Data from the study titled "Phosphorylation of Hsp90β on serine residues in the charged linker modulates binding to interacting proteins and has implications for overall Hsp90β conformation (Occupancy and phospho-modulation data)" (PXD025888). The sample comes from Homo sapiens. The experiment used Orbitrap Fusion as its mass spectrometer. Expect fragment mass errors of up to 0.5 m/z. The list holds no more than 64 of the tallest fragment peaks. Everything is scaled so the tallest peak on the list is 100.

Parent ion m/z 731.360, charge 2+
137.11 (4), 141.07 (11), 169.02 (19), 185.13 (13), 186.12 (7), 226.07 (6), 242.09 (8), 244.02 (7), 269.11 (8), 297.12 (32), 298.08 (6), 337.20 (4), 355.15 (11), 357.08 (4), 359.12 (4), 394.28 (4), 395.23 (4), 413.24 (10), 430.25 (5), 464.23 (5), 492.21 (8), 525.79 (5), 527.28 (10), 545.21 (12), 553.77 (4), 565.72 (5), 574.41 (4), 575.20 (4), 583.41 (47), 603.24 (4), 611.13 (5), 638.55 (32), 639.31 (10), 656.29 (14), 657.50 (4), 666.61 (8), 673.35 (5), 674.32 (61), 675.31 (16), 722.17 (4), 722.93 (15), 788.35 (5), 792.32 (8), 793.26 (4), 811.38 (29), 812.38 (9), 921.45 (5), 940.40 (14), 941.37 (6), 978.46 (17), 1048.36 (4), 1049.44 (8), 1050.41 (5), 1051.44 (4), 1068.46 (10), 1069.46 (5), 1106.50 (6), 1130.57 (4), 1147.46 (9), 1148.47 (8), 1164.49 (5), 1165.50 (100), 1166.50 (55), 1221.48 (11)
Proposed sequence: PAQPQEHPFASSR(+10.01) (0.99)
Formula: C57[13C]6H94N16[15N]4O20 | Calculated mass: 1460.7036 Da | Order not shown by the fragments: P1-A2, P8-F9
Annotation: 1165.50: y10; 674.32: y6; 1166.50: y10 isotope; 583.41: y10++; 297.12: b3; 811.38: y7; 169.02: b2; 675.31: y6 isotope; 656.29: y6-H2O; 940.40: y8; 185.13: y1; 141.07: a2; 413.24: y4-NH3; 1068.46: y9; 812.38: y7 isotope; 1147.46: y10-H2O; 269.11: a3; 941.37: y8 isotope; 430.25: y4; 788.35: b7; 1069.46: y9 isotope; 359.12: y3; 394.28: b4